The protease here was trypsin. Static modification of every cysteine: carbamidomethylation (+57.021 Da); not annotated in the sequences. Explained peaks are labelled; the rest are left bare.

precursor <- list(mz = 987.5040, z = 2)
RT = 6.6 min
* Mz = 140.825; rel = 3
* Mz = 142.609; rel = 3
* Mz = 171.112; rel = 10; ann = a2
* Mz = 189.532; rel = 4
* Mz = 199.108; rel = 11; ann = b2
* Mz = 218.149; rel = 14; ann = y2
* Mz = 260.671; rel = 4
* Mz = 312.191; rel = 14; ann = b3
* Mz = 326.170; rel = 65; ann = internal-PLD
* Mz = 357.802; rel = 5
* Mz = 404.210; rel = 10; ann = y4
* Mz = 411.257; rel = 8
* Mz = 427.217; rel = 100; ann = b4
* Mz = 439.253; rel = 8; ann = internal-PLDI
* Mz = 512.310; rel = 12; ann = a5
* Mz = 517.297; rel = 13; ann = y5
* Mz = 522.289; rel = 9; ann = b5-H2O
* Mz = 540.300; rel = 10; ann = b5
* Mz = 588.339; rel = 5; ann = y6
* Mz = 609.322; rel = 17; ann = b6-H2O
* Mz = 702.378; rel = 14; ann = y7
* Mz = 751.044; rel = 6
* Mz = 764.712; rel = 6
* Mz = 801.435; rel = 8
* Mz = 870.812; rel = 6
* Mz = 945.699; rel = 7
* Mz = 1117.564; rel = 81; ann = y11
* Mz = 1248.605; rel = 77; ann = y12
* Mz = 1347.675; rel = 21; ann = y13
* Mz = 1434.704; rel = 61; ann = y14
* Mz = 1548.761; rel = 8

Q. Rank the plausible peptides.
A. TPLDISVMGCVVNALGEAK - firm, 99%